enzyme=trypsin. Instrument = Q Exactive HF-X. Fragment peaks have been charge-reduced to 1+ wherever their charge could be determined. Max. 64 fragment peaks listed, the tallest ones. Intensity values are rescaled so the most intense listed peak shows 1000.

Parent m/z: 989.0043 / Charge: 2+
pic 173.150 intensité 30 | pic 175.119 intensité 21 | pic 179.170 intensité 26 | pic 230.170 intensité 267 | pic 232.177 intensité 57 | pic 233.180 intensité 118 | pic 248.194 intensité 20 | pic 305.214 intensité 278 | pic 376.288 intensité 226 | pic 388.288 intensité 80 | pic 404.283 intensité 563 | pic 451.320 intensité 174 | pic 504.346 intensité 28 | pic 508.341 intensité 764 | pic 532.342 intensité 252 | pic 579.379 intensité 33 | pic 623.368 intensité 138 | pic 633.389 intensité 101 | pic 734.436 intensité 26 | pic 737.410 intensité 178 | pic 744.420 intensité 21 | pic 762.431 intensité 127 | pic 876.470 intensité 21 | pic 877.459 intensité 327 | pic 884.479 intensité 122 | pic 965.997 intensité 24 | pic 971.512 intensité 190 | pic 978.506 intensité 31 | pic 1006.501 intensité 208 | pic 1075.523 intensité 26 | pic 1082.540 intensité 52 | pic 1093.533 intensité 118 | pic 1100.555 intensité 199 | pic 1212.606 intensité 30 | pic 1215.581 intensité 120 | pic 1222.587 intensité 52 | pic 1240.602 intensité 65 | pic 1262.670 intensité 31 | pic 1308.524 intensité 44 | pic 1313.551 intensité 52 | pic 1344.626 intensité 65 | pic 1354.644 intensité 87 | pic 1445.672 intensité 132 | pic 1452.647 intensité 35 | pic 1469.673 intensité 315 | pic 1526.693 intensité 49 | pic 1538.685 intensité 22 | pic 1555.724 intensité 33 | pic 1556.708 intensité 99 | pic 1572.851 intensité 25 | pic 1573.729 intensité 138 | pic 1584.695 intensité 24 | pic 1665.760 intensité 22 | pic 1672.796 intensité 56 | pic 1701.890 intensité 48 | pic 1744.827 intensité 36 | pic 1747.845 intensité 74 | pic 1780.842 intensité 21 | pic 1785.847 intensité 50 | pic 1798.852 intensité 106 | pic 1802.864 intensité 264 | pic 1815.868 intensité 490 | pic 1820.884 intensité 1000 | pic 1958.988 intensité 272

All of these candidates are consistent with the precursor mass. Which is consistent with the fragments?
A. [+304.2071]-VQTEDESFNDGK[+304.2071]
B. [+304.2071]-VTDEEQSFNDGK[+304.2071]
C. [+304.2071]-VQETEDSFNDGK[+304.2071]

Best fit: A
How many b and y ions match? 22 for A, 14 for B and 18 for C.

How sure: very high
Fragment assignments:
451.320 y(1)
508.341 y(2)
623.368 y(3)
737.410 y(4)
884.479 y(5)
971.512 y(6)
1100.555 y(7)
1215.581 y(8)
1344.626 y(9)
1445.672 y(10)
1573.729 y(11)
404.283 b(1)
532.342 b(2)
633.389 b(3)
762.431 b(4)
877.459 b(5)
1006.501 b(6)
1093.533 b(7)
1240.602 b(8)
1354.644 b(9)
1469.673 b(10)
1526.693 b(11)
1082.540 y(7)-18
1555.724 y(11)-18
1556.708 y(11)-17
744.420 b(4)-18
1075.523 b(7)-18
1222.587 b(8)-18
1452.647 b(10)-17
376.288 a(1)
504.346 a(2)
734.436 a(4)
978.506 a(6)
1212.606 a(8)
305.214 intact tag